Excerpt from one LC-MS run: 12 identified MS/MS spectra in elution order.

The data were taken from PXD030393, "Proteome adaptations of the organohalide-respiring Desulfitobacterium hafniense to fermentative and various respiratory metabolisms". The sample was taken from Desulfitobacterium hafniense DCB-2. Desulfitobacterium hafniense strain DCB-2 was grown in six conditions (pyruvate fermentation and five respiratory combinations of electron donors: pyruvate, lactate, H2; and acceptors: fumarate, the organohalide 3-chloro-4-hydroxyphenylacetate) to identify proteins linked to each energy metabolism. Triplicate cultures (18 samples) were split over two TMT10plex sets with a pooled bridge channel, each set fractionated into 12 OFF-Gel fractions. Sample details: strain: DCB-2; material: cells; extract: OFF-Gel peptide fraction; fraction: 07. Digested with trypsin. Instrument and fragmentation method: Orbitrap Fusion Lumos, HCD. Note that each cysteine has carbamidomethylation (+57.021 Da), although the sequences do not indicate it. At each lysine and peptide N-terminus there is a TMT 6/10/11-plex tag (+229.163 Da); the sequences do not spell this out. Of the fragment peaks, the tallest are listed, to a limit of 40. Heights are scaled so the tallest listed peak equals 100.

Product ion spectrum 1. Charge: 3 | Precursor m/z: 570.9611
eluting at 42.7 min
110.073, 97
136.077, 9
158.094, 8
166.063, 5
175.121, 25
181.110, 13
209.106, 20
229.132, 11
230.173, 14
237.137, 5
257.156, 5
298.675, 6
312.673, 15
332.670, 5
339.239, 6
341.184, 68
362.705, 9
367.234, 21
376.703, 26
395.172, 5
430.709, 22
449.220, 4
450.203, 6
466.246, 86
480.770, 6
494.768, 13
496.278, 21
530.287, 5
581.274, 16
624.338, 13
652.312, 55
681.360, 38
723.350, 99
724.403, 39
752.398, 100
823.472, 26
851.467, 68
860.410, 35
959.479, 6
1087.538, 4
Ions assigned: 175.121 y1+ | 466.246 y4+ | 581.274 y5+ | 652.312 y6+ | 723.350 y7+ | 860.410 y8+ | 430.709 y8++ | 959.479 y9+ | 1087.538 y11+ | 367.234 b1+ | 496.278 b2+ | 624.338 b3+ | 312.673 b3++ | 681.360 b4+ | 341.184 b4++ | 752.398 b5+ | 376.703 b5++ | 851.467 b6+ | 494.768 b7++ | 530.287 b8++ | 158.094 y1-NH3+ | 229.132 y2-NH3+ | 449.220 y4-NH3+ | 332.670 b4-NH3++ | 339.239 a1+ | 724.403 a5+ | 823.472 a6+ | 181.110 int HA-CO | 209.106 int HA | 237.137 int VH | 395.172 int HAAD | 110.073 Imm-H | 136.077 Imm-Y | 230.173 tag ion
Suggested sequence: HEQGAVHAADGYAR (secure)

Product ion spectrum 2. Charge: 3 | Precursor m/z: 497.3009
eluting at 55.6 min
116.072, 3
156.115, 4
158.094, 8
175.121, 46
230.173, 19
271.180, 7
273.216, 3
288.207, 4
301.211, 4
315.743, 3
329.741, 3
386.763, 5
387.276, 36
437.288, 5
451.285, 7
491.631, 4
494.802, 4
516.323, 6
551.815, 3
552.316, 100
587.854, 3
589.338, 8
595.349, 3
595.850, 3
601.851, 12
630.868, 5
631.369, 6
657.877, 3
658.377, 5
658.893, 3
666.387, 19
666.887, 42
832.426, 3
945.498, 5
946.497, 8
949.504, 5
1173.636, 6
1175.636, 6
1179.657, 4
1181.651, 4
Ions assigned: 175.121 y1+ | 288.207 y2+ | 387.276 y3+ | 589.338 y5+ | 832.426 y7+ | 595.349 y8++ | 301.211 b1+ | 329.741 b2++ | 386.763 b3++ | 451.285 b4++ | 494.802 b5++ | 552.316 b6++ | 601.851 b7++ | 158.094 y1-NH3+ | 271.180 y2-NH3+ | 273.216 a1+ | 491.631 precursor-NH3+++ | 230.173 tag ion | 595.850 y8++ isotope
Suggested sequence: AKNESDVLR (secure)

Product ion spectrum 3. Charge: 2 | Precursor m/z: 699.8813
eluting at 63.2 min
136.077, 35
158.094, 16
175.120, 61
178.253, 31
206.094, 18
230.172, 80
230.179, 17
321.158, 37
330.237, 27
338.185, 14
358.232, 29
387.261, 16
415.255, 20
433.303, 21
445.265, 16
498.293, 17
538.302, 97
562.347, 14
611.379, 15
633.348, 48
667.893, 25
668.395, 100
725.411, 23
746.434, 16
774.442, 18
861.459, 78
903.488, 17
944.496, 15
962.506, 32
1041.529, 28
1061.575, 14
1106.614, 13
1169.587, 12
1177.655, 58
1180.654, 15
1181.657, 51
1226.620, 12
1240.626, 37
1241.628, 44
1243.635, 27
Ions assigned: 175.120 y1+ | 338.185 y2+ | 538.302 y4+ | 1041.529 y9+ | 358.232 b1+ | 445.265 b2+ | 633.348 b4+ | 746.434 b5+ | 861.459 b6+ | 962.506 b7+ | 1061.575 b8+ | 158.094 y1-NH3+ | 321.158 y2-NH3+ | 944.496 b7-H2O+ | 330.237 a1+ | 136.077 Imm-Y | 230.172 tag ion
Suggested sequence: QSTSIDTVYR (secure)

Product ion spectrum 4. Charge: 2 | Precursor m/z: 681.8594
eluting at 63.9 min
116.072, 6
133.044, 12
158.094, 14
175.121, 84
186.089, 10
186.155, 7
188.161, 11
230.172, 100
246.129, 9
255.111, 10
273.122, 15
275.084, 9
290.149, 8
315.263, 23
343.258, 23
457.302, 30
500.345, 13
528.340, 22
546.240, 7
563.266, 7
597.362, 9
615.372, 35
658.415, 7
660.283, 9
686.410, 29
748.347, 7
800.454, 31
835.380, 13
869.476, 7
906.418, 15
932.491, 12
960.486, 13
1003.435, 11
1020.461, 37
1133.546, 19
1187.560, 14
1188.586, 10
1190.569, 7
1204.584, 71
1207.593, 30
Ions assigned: 175.121 y1+ | 290.149 y2+ | 563.266 y4+ | 748.347 y6+ | 835.380 y7+ | 906.418 y8+ | 1020.461 y9+ | 343.258 b1+ | 457.302 b2+ | 528.340 b3+ | 615.372 b4+ | 686.410 b5+ | 800.454 b6+ | 960.486 b7+ | 158.094 y1-NH3+ | 273.122 y2-NH3+ | 546.240 y4-NH3+ | 660.283 y5-NH3+ | 1003.435 y9-NH3+ | 597.362 b4-H2O+ | 315.263 a1+ | 500.345 a3+ | 658.415 a5+ | 932.491 a7+ | 186.089 int NA | 275.084 int NC | 133.044 Imm-C(cam) | 230.172 tag ion
Suggested sequence: LNASANCLDR (secure)

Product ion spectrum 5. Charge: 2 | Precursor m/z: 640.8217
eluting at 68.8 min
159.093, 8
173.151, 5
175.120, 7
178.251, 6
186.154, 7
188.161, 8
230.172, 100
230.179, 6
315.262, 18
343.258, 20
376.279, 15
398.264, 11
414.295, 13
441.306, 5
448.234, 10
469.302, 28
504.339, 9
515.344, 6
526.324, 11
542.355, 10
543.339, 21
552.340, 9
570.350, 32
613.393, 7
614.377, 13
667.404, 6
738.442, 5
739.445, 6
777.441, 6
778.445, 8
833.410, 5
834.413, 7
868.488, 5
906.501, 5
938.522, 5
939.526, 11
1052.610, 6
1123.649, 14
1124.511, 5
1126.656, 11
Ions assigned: 175.120 y1+ | 448.234 y3+ | 343.258 b1+ | 833.410 b6+ | 315.262 a1+ | 159.093 Imm-W | 230.172 tag ion
Suggested sequence: LGASCDWSR (probable)

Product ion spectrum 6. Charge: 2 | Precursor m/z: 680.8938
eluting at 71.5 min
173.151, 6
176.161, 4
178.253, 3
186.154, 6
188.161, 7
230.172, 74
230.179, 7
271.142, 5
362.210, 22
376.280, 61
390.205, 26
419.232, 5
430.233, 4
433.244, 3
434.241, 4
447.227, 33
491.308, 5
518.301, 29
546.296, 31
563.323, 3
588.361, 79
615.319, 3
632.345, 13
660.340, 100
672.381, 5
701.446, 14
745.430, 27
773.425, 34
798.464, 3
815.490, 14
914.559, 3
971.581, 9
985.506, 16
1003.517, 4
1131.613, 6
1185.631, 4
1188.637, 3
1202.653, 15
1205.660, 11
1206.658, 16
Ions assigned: 376.280 y1+ | 491.308 y2+ | 588.361 y3+ | 701.446 y4+ | 815.490 y5+ | 914.559 y6+ | 971.581 y7+ | 390.205 b1+ | 447.227 b2+ | 546.296 b3+ | 660.340 b4+ | 773.425 b5+ | 985.506 b7+ | 798.464 y5-NH3+ | 362.210 a1+ | 419.232 a2+ | 518.301 a3+ | 632.345 a4+ | 745.430 a5+ | 672.381 precursor-NH3++ | 271.142 int GVN | 230.172 tag ion
Suggested sequence: CGVNLPDK (secure)

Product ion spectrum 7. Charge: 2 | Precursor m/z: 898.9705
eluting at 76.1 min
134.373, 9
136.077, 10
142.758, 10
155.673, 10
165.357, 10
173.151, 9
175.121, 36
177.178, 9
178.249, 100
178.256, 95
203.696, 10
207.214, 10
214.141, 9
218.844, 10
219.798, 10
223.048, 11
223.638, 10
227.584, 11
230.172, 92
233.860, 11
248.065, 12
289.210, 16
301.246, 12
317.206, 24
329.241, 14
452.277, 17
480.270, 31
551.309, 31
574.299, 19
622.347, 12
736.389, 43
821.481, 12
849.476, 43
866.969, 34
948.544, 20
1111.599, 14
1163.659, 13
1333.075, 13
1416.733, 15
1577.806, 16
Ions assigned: 175.121 y1+ | 574.299 y5+ | 317.206 b1+ | 480.270 b2+ | 551.309 b3+ | 622.347 b4+ | 736.389 b5+ | 849.476 b6+ | 948.544 b7+ | 1111.599 y10-CH4SO+ | 1416.733 y13-CH4SO+ | 289.210 a1+ | 452.277 a2+ | 821.481 a6+ | 866.969 precursor-CH4SO++ | 136.077 Imm-Y | 230.172 tag ion
Suggested sequence: SYAANLVQM[+15.9949]GENVR (secure)

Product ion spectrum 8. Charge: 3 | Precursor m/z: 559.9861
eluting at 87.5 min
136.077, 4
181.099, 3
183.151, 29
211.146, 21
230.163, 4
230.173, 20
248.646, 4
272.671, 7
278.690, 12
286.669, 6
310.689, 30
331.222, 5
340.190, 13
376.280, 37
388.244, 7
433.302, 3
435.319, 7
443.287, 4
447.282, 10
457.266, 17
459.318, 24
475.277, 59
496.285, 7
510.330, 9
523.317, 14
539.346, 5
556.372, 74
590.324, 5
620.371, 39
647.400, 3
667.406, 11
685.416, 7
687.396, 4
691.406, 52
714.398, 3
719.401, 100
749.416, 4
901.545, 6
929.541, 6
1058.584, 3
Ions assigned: 376.280 y1+ | 523.317 y2+ | 620.371 y3+ | 310.689 y3++ | 749.416 y4+ | 331.222 b1+ | 388.244 b2+ | 475.277 b3+ | 719.401 b5+ | 929.541 b7+ | 1058.584 b8+ | 459.318 y2-CH4SO+ | 556.372 y3-CH4SO+ | 278.690 y3-CH4SO++ | 685.416 y4-CH4SO+ | 457.266 b3-H2O+ | 447.282 a3+ | 691.406 a5+ | 901.545 a7+ | 183.151 int PL-CO | 211.146 int PL | 340.190 int PLE | 230.173 tag ion
Suggested sequence: TGSPFPLEPM[+15.9949]K (secure)

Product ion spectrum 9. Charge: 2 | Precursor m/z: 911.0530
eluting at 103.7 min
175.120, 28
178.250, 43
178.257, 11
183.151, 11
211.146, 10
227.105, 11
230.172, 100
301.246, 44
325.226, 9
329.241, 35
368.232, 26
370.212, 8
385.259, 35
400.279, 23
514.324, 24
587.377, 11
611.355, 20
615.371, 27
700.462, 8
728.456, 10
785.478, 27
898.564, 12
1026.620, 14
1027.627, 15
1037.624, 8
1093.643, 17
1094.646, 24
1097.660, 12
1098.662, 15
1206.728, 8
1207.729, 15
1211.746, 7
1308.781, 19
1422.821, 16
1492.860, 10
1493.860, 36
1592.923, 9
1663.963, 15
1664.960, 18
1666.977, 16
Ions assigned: 175.120 y1+ | 385.259 y3+ | 611.355 y5+ | 1093.643 y10+ | 1206.728 y11+ | 1492.860 y14+ | 329.241 b1+ | 400.279 b2+ | 514.324 b3+ | 615.371 b4+ | 728.456 b5+ | 785.478 b6+ | 898.564 b7+ | 1026.620 b8+ | 1097.660 b9+ | 368.232 y3-NH3+ | 301.246 a1+ | 587.377 a4+ | 700.462 a5+ | 183.151 int LP-CO | 211.146 int LP | 227.105 int PE | 370.212 int GLQA | 230.172 tag ion | 1027.627 b8+ isotope | 1098.662 b9+ isotope
Suggested sequence: VANTIGLQALPEPLR (secure)

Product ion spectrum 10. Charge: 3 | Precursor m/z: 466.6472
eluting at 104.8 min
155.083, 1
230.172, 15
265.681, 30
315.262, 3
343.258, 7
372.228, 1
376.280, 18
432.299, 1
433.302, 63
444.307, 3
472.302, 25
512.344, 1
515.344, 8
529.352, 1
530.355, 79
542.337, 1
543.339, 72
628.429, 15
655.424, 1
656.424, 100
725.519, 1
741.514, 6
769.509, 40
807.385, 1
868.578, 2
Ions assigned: 376.280 y1+ | 433.302 y2+ | 530.355 y3+ | 265.681 y3++ | 343.258 b1+ | 472.302 b2+ | 543.339 b3+ | 656.424 b4+ | 769.509 b5+ | 868.578 b6+ | 512.344 y3-H2O+ | 315.262 a1+ | 444.307 a2+ | 515.344 a3+ | 628.429 a4+ | 741.514 a5+ | 155.083 int PG | 230.172 tag ion
Suggested sequence: LEALLVPGK (secure)

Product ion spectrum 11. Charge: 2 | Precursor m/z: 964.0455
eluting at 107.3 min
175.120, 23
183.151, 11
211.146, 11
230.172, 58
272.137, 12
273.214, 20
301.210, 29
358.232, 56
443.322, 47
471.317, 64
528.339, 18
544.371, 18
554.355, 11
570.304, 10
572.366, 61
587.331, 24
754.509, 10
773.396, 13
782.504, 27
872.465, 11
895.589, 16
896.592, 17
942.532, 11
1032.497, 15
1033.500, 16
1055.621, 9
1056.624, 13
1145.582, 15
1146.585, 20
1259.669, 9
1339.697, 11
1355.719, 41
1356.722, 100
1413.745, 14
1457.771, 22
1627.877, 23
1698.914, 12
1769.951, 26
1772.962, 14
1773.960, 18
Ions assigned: 175.120 y1+ | 587.331 y5+ | 773.396 y7+ | 872.465 y8+ | 1032.497 y9+ | 1145.582 y10+ | 1355.719 y12+ | 301.210 b1+ | 358.232 b2+ | 471.317 b3+ | 572.366 b4+ | 782.504 b6+ | 895.589 b7+ | 1055.621 b8+ | 272.137 y2-NH3+ | 570.304 y5-NH3+ | 554.355 b4-H2O+ | 273.214 a1+ | 443.322 a3+ | 544.371 a4+ | 754.509 a6+ | 183.151 int PI-CO | 211.146 int PI | 230.172 tag ion | 896.592 b7+ isotope | 1033.500 y9+ isotope | 1146.585 y10+ isotope
Suggested sequence: AGLTPILCVGENLANR (secure)

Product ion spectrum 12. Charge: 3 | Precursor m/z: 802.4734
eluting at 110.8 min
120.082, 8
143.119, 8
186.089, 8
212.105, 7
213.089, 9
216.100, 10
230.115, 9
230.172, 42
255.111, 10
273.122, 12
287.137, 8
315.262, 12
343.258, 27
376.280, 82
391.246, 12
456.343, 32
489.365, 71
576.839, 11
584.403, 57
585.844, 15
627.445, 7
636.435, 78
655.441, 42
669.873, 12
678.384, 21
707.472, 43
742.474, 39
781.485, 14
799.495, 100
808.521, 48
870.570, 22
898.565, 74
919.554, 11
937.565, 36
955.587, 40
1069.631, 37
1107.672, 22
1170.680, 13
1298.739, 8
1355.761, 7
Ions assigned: 376.280 y1+ | 489.365 y2+ | 636.435 y3+ | 707.472 y4+ | 808.521 y5+ | 937.565 y6+ | 1107.672 y8+ | 343.258 b1+ | 456.343 b2+ | 584.403 b3+ | 655.441 b4+ | 742.474 b5+ | 799.495 b6+ | 898.565 b7+ | 955.587 b8+ | 1069.631 b9+ | 1170.680 b10+ | 1298.739 b11+ | 1355.761 b12+ | 919.554 y6-H2O+ | 781.485 b6-H2O+ | 315.262 a1+ | 627.445 a4+ | 870.570 a7+ | 186.089 int QG | 212.105 int TQ-H2O | 216.100 int NT | 230.115 int TQ | 255.111 int GNT-H2O | 273.122 int GNT | 287.137 int QAS | 120.082 Imm-F | 230.172 tag ion
Suggested sequence: ILQASGVGNTQGLETAFLK (secure)